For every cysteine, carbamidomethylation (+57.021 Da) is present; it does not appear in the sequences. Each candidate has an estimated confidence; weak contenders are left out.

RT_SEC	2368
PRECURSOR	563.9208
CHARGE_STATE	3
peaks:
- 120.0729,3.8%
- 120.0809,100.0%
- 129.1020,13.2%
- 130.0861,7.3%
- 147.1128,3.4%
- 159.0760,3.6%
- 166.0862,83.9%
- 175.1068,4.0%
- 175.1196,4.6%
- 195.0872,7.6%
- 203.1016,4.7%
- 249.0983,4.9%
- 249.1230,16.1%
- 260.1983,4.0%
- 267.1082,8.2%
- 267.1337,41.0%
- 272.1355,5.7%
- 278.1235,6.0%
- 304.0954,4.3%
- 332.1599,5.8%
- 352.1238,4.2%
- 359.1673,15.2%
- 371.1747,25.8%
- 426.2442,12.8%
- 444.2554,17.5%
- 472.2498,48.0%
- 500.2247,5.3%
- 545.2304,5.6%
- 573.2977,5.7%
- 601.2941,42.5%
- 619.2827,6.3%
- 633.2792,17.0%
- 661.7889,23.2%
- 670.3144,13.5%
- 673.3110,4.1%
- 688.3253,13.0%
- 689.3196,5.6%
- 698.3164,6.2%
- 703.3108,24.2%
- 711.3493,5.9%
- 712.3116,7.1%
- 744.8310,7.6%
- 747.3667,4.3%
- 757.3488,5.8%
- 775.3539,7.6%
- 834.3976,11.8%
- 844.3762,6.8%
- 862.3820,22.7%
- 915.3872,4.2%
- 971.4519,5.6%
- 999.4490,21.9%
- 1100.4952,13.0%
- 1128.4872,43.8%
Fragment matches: 166.09 is y1 +F, 267.13 is y2 +T, 915.39 is y8, 545.23 is y10++ +SS, 272.14 is b2 +RD, 359.17 is b3 +S, 472.25 is b4 +I, 601.29 is b5 +E, 688.33 is b6 +S, 775.35 is b7 +S, 862.38 is b8 +S, 999.45 is b9 +H, 500.22 is b9++, 1128.49 is b10 +E, 633.28 is b11++ +H, 661.79 is b12++ +G, 712.31 is b13++ +T, 249.12 is y2-H2O, 670.31 is b6-H2O, 757.35 is b7-H2O, 844.38 is b8-H2O, 703.31 is b13-H2O++, 444.26 is a4, 573.30 is a5, 747.37 is a7, 834.40 is a8, 971.45 is a9, 1100.50 is a10, 159.08 is int(GT), 175.11 is int(TT-CO), 195.09 is int(HG), 203.10 is int(TT), 249.10 is int(HE-H2O), 267.11 is int(HE), 120.08 is imm(F)
Match: RDSIESSSHEHGTTF (99%)
Modified residues: none
Formula: C69H104N22O28
Observed mass: 1688.741 Da
Order not fixed by the main ion series: R1-D2

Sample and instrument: The proteins were cleaved with trypsin. Run on Q Exactive Plus.